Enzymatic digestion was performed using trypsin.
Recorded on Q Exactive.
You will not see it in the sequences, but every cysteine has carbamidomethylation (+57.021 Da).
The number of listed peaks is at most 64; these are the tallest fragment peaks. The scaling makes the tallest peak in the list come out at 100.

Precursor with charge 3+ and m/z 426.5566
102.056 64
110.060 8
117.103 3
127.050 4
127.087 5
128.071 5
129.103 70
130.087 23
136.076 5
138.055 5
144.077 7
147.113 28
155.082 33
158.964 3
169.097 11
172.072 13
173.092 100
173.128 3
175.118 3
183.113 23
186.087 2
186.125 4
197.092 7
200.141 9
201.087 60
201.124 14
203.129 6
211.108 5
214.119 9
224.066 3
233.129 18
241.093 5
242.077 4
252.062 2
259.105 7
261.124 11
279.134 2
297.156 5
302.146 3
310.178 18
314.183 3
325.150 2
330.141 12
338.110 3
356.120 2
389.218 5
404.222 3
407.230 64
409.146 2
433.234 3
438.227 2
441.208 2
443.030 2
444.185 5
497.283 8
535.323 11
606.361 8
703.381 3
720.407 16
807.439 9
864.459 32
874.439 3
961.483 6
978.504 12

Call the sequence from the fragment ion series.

Charge 3+ and m/z 426.5566 put the neutral mass of the precursor at 1276.648 Da.

y series, reading in from the C-terminus, initial value water plus a proton (19.018):
y1 147.113: +128.095 = K
y2 310.178: +163.065 = Y
y3 407.230: +97.052 = P
y4 535.323: +128.093 = K
y5 606.361: +71.038 = A
y6 720.407: +114.046 = N
y7 807.439: +87.032 = S
y8 864.459: +57.020 = G
y9 978.504: +114.045 = N
Interval from the last y ion to the full peptide (MH+): 299.15 = a gap that could be L/I + W

Sequence with mass gaps: (299.15 Da)NGSNAKPYK.

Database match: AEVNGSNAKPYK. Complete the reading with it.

299.15: AEV, 299.148 by calculation
Calculated mass 1276.641 Da; observed 1276.648 Da.

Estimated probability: 0.99
Peak assignments: immonium E (102.056) | y1-H2O (129.103) | y1-NH3 (130.087) | immonium Y (136.076) | int(NG-CO) (144.077) | y1 (147.113) | int(NG) (172.072) | a2 (173.092) | int(NA) (186.087) | int(VN-CO) (186.125) | int(AK) (200.141) | b2 (201.087) | int(VN) (214.119) | int(PY-CO) (233.129) | int(NGS-H2O) (241.093) | int(NGS) (259.105) | int(PY) (261.124) | y2 (310.178) | int(NAK) (314.183) | int(GSNA) (330.141) | y3-H2O (389.218) | y7++ (404.222) | y3 (407.230) | y4 (535.323) | y5 (606.361) | y6-NH3 (703.381) | y6 (720.407) | y7 (807.439) | y8 (864.459) | y9-NH3 (961.483) | y9 (978.504)